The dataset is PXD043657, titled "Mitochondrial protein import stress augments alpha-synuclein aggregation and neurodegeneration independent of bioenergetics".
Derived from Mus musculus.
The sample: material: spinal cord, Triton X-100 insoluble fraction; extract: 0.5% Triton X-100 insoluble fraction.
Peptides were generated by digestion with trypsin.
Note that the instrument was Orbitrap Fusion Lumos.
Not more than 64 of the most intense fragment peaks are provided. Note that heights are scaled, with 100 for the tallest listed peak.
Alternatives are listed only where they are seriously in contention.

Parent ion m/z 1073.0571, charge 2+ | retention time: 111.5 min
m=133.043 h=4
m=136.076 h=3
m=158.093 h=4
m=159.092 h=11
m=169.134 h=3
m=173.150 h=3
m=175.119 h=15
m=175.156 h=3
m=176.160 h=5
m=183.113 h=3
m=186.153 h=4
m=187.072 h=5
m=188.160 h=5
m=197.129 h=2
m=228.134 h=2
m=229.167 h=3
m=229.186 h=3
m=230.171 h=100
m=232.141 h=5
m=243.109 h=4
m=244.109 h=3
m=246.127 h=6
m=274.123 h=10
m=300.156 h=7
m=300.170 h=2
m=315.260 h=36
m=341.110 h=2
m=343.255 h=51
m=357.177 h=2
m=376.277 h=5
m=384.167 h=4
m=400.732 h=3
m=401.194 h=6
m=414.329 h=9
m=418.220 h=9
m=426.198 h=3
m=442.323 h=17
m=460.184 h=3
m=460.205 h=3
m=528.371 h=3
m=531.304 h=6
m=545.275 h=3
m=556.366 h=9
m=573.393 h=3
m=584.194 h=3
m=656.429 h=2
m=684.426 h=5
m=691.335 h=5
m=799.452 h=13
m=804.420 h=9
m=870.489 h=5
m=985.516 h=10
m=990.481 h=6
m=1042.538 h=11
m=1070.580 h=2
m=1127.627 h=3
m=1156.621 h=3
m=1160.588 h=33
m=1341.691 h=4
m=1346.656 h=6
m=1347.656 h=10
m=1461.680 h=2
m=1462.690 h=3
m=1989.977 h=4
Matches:
- [TMT6plex]-LVNQDADGIGEIC[Carbamidomethyl]LWGR, probability 99%
Calculated mass: 2144.0887 Da; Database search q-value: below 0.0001; Protein: Long-chain-fatty-acid--CoA ligase ACSBG1 (Acsbg1, Q99PU5); Species: Mus musculus; Neutral mass: 2144.100 Da
Marked peaks: {"133.04": "imm(C(cam))", "158.09": "y1-NH3", "159.09": "imm(W)", "175.12": "y1", "187.07": "internal-DA", "228.13": "internal-GIG", "230.17": "tag ion", "232.14": "y2", "243.11": "internal-NQ", "244.11": "internal-WG", "246.13": "internal-IC[Carbamidomethyl]-CO", "274.12": "internal-IC[Carbamidomethyl]", "300.16": "internal-IGE", "300.17": "internal-LW", "315.26": "a1", "343.26": "b1", "357.18": "internal-ADGI", "401.19": "y3-NH3", "414.33": "a2", "418.22": "y3", "442.32": "b2", "460.18": "internal-GEIC[Carbamidomethyl]", "460.21": "internal-C[Carbamidomethyl]LW", "528.37": "a3", "531.30": "y4", "556.37": "b3", "656.43": "a4", "684.43": "b4", "691.34": "y5", "799.45": "b5", "804.42": "y6", "870.49": "b6", "985.52": "b7", "990.48": "y8", "1042.54": "b8", "1160.59": "y10", "1341.69": "b11", "1346.66": "y12", "1461.68": "y13", "1462.69": "y13 isotope"}